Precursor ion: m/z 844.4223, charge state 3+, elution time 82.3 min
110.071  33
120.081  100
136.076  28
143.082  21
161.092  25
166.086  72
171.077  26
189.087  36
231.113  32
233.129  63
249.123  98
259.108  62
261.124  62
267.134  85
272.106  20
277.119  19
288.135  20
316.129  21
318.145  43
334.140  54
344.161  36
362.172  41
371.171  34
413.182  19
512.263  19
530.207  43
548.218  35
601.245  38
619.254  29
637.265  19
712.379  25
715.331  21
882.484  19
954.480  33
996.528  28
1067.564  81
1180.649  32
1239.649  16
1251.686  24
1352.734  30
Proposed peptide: EFGMTAIANGISLHGGFLPYTSTF - 90%
PTMs: none | Elemental formula: C117H171N27O34S | Monoisotopic mass: 2530.2202 Da | Error: +9.8 ppm | Intensity explained: 62% | Measured neutral mass: 2530.245 Da | Termini: one end was not made by the enzyme | Order taken from the database: E1-F2, M4-A6, I7-L18, P19-S22
Matched peaks:
imm. H	110.071
imm. F	120.081
imm. Y	136.076
internal-TS-CO	161.092
y1	166.086
internal-TS-H2O	171.077
internal-TS	189.087
internal-PY-CO	233.129
a2	249.123
b2-H2O	259.108
internal-PY	261.124
y2	267.134
b2	277.119
b3-H2O	316.129
b3	334.140
internal-PYT-H2O	344.161
internal-PYT	362.172
b5-H2O	548.218
b6-H2O	619.254
b6	637.265
y6	715.331

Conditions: Proteins were cut into peptides with trypsin. Fragmentation type: HCD.